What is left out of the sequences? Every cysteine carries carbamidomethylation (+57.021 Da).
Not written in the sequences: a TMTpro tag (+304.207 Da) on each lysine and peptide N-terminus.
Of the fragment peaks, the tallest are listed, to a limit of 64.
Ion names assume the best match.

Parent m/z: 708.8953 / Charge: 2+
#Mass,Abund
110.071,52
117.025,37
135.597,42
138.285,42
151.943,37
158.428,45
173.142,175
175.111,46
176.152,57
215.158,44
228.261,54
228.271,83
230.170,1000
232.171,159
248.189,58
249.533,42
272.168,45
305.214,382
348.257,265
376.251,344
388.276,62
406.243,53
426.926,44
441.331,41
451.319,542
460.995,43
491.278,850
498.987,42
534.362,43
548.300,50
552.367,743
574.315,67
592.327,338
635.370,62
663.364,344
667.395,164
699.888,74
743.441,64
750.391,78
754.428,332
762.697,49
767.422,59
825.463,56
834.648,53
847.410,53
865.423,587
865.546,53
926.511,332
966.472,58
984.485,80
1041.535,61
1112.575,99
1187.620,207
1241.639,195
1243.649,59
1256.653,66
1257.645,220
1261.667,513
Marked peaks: 305.214 cleaved tag, 348.257 a1, 376.251 b1, 451.319 y1, 491.278 b2, 534.362 y2-H2O, 552.367 y2, 574.315 b3-H2O, 592.327 b3, 635.370 a4, 663.364 b4, 667.395 y3, 699.888 precursor-H2O++, 750.391 b5, 754.428 y4, 825.463 y5, 847.410 b6-H2O, 865.423 b6, 926.511 y6, 966.472 b7, 1041.535 y7
Possible identities:
* ADTASDTK (99%)
Calculated monoisotopic mass: 1415.7753 Da
Mass error: +0.5 ppm
Matched intensity: 59%
Backbone bonds with an ion: 7 of 7
Source protein: FYVE and coiled-coil domain-containing protein 1 (FYCO1, Q9BQS8)
Residues: 379-386
Precursor neutral mass: 1415.776 Da
Residues whose order the peaks leave open: none

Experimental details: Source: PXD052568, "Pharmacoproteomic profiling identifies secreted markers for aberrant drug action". The sample originates from Homo sapiens. Experimental condition: strain: HepaRG. Proteins were cut into peptides with trypsin.